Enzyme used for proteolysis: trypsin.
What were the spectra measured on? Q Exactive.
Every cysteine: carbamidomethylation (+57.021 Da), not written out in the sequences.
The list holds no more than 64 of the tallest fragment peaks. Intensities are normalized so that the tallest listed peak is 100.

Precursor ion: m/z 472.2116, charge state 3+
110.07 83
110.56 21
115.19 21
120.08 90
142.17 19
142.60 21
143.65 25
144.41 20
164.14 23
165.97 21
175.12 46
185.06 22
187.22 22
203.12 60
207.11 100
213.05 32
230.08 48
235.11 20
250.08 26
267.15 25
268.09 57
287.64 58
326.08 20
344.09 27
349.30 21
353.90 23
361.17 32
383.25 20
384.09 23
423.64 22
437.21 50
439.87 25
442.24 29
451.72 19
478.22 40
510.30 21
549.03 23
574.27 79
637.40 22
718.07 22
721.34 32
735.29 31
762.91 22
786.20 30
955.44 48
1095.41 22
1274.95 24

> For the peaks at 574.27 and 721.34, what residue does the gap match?
Spacing 147.07 -> phenylalanine (F), residue mass 147.07.

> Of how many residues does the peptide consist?
11 amino acid residues.

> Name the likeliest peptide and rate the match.
DNMVSFFHFDR (99%)

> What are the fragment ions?
- y1, 175.12
- y3, 437.21
- y4, 574.27
- y4²⁺, 287.64
- y5, 721.34
- y5²⁺, 361.17
- y7, 955.44
- y7²⁺, 478.22
- b2, 230.08
- b2-NH3, 213.05
- b3-NH3, 344.09
- SF-CO internal, 207.11
- SF internal, 235.11
- immonium H, 110.07
- immonium F, 120.08